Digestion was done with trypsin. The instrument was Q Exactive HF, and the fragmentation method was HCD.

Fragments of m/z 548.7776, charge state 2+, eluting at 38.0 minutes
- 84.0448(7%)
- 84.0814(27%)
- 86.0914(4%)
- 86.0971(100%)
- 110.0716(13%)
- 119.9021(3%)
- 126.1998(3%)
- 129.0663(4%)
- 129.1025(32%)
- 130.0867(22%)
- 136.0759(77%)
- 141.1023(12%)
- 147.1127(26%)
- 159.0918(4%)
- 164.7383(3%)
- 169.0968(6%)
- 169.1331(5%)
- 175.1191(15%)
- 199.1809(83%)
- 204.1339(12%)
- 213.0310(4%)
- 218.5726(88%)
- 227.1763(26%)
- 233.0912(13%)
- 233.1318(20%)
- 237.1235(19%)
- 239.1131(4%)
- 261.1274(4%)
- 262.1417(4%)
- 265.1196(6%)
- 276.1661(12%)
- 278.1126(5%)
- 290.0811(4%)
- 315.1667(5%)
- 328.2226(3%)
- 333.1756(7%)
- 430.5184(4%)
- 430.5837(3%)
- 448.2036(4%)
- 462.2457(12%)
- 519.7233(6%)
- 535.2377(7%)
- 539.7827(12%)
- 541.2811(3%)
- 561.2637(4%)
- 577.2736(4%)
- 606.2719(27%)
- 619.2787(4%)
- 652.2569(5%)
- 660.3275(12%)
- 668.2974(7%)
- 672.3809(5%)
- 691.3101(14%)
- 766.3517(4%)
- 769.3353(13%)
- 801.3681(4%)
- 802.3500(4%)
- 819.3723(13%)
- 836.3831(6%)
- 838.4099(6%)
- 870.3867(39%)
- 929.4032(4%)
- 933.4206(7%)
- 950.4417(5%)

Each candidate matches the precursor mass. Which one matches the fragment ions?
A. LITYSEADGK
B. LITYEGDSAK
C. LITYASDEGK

Choice C (LITYASDEGK).

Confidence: 0.99
Peak labels: [(86.0971, "L/I immonium"), (199.1809, "a2"), (136.0759, "Y immonium"), (870.3867, "y8"), (129.1025, "y1-H2O"), (606.2719, "y6"), (84.0814, "K-NH3 immonium"), (147.1127, "y1"), (227.1763, "b2"), (130.0867, "y1-NH3"), (237.1235, "TY-CO internal"), (769.3353, "y7"), (204.1339, "y2"), (535.2377, "y5"), (333.1756, "y3"), (84.0448, "E-H2O immonium"), (265.1196, "TY internal"), (950.4417, "b9"), (315.1667, "y3-H2O"), (448.2036, "y4"), (328.2226, "b3")]
Another precursor seems to contribute: YNQNDWTR, charge 2, m/z 548.74; its peaks: y1 175.1191, y2 276.1661, b2 278.1126, y3 462.2457, y4 577.2736, y5 691.3101, y6 819.3723, y7 933.4206